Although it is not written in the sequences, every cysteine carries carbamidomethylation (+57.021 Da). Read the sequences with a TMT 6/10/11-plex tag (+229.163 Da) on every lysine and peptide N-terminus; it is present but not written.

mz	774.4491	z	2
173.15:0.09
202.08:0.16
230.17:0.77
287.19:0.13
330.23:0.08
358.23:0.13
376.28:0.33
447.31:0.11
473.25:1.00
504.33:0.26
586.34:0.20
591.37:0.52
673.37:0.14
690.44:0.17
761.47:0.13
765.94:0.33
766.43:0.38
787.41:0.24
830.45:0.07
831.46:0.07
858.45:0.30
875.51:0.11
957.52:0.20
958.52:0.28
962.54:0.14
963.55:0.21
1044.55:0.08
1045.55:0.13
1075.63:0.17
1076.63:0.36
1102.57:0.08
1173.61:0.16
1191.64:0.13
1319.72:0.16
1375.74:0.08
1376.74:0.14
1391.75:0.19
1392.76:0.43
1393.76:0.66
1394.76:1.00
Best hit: GADLSNAVSGAK
How sure: 0.90
Modified residues: only the fixed ones | Molecular formula: C60[13C]8H116N16[15N]2O22 | Calculated monoisotopic mass: 1546.8721 Da | Share of listed intensity explained: 52% | Bond coverage: 11 of 11 | Cleavage: one end was not made by the enzyme
Interpreted peaks: intact tag 230.17 | b1 287.19 | a2 330.23 | b2 358.23 | y1 376.28 | y2 447.31 | b3 473.25 | y3 504.33 | b4 586.34 | y4 591.37 | b5 673.37 | y5 690.44 | y6 761.47 | b6 787.41 | a7 830.45 | a7 13C 831.46 | b7 858.45 | y7 875.51 | b8 957.52 | y8 962.54 | b9 1044.55 | y9 1075.63

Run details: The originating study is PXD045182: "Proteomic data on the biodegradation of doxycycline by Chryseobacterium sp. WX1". Organism(s): Chryseobacterium sp. P567. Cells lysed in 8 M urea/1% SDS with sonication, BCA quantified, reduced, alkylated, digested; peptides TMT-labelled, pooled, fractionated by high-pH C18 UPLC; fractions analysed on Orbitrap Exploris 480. Recorded for this sample: strain: WX1; material: cells; time: 24 h; medium: doxycycline degradation medium. Proteolysis was carried out with trypsin. Instrument and fragmentation method: Orbitrap Exploris 480, HCD.